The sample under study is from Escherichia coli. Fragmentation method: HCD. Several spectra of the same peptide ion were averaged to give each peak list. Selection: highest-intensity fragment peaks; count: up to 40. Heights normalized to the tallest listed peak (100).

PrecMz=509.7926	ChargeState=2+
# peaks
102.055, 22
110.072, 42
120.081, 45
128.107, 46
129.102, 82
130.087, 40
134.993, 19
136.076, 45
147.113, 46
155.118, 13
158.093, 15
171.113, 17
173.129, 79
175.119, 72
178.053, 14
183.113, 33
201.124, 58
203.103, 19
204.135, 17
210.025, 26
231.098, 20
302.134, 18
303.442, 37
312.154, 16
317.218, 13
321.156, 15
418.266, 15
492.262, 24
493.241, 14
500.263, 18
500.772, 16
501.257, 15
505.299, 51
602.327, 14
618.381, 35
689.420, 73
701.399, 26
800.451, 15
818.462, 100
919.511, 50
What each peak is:
818.462  y8
129.102  y1-18
173.129  a2
689.420  y7
201.124  b2
505.299  y5
919.511  y9
147.113  y1
130.087  y1-17
618.381  y6
183.113  b2-18
102.055  immonium E
231.098  int(TE)
203.103  int(TE-28)
302.134  int(TEA)
171.113  int(GL)
312.154  b3-18
418.266  y4
800.451  y8-18
317.218  y3
Proposed sequence: VTEAISTGLK (near certain, 99%)
Elemental formula: C44H79N11O16 | Theoretical neutral mass: 1017.5706 Da | Matched intensity: 60% | Residues whose order the peaks leave open: G8-L9